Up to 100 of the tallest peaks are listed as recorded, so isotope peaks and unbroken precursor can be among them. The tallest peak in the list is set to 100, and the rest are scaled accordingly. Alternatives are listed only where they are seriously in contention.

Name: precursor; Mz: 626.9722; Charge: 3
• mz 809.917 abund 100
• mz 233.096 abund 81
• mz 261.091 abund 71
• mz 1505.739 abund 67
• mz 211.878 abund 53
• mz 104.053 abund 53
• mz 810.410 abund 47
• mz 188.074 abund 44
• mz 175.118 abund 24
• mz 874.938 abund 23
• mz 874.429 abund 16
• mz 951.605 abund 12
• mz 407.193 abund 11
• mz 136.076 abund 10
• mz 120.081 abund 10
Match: MELSEIRAELENMASR
Reliability: 0.90
Modifications: none | Theoretical neutral mass: 1877.8975 Da | Share of listed intensity explained: 70% | Bonds covered: 4 of 15 | From protein: Peptide chain release factor 2 (prfB, P28367) | Protein positions: 1-16 | Species: Bacillus subtilis | Neutral mass: 1877.895 Da | Residues the ladder does not order: S4-S15
Fragment annotation: imm M at 104.05; y1 at 175.12; a2 at 233.10; b2 at 261.09; y14++ at 809.92; y15++ at 874.43; y15++ isotope at 874.94; y13 at 1505.74

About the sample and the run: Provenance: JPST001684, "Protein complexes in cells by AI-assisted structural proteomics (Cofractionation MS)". Organism of origin: Bacillus subtilis subsp. subtilis str. 168. Recorded for this sample: strain: 168. The proteins were cleaved with trypsin. Source instrument: Q Exactive.